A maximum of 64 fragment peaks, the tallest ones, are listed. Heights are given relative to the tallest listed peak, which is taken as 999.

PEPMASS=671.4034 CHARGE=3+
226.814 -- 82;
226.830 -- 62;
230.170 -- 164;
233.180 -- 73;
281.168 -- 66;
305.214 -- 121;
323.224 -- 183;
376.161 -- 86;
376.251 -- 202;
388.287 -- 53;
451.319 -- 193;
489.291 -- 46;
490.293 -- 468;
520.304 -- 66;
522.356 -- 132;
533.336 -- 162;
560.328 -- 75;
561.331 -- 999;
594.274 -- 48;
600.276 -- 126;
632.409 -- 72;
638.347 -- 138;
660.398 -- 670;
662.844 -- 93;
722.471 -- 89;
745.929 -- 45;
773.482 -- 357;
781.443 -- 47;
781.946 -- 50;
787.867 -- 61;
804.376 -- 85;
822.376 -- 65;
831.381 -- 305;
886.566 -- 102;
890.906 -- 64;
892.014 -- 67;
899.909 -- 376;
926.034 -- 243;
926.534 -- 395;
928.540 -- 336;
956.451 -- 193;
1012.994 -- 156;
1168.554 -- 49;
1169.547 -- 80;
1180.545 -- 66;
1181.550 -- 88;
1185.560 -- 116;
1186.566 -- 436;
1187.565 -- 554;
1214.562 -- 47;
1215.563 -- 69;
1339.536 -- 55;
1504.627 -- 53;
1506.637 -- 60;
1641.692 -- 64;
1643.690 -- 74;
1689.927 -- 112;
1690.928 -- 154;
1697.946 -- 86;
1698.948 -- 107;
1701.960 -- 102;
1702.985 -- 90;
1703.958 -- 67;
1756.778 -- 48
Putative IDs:
  [TMTpro]-AFDK[TMTpro]GYSLAK[TMTpro] (fairly high)
PTMs: a TMTpro tag on the N-terminus, a TMTpro tag on K4 and a TMTpro tag on K10; Chemical formula: C75[13C]21H153N15[15N]6O24; Calculated monoisotopic mass: 2011.1924 Da; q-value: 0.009; Protein: Glutamate dehydrogenase (Bd0717, Q6MPX2); Residues: 385-394; Neutral mass: 2011.188 Da; Residues the ladder does not order: F2-D3, K4-Y6, S7-L8
Assignments:
226.814 -- 82 (?);
226.830 -- 62 (?);
230.170 -- 164 (?);
233.180 -- 73 (?);
281.168 -- 66 (?);
305.214 -- 121 (cleaved tag);
323.224 -- 183 (?);
376.161 -- 86 (?);
376.251 -- 202 (b1);
388.287 -- 53 (?);
451.319 -- 193 (y1);
489.291 -- 46 (?);
490.293 -- 468 (?);
520.304 -- 66 (?);
522.356 -- 132 (y2);
533.336 -- 162 (?);
560.328 -- 75 (?);
561.331 -- 999 (?);
594.274 -- 48 (?);
600.276 -- 126 (?);
632.409 -- 72 (?);
638.347 -- 138 (b3);
660.398 -- 670 (?);
662.844 -- 93 (?);
722.471 -- 89 (y4);
745.929 -- 45 (b8++);
773.482 -- 357 (?);
781.443 -- 47 (b9++);
781.946 -- 50 (b9++ 13C);
787.867 -- 61 (?);
804.376 -- 85 (?);
822.376 -- 65 (?);
831.381 -- 305 (?);
886.566 -- 102 (?);
890.906 -- 64 (?);
892.014 -- 67 (?);
899.909 -- 376 (?);
926.034 -- 243 (?);
926.534 -- 395 (?);
928.540 -- 336 (?);
956.451 -- 193 (?);
1012.994 -- 156 (?);
1168.554 -- 49 (?);
1169.547 -- 80 (?);
1180.545 -- 66 (?);
1181.550 -- 88 (?);
1185.560 -- 116 (?);
1186.566 -- 436 (?);
1187.565 -- 554 (?);
1214.562 -- 47 (?);
1215.563 -- 69 (?);
1339.536 -- 55 (?);
1504.627 -- 53 (?);
1506.637 -- 60 (?);
1641.692 -- 64 (?);
1643.690 -- 74 (?);
1689.927 -- 112 (?);
1690.928 -- 154 (?);
1697.946 -- 86 (?);
1698.948 -- 107 (?);
1701.960 -- 102 (?);
1702.985 -- 90 (?);
1703.958 -- 67 (?);
1756.778 -- 48 (?)

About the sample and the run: The sample under study is from Bdellovibrio bacteriovorus HD100. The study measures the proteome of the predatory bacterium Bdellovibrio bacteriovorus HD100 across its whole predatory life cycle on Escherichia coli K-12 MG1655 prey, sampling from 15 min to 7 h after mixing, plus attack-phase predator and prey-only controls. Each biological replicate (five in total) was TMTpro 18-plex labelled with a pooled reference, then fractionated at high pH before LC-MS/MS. Recorded for this sample: strain: HD100 and K-12 MG1655; material: cell pellet; genotype: wild type; medium: Ca/HEPES buffer. Digest: trypsin. Acquisition instrument: Orbitrap Fusion Lumos.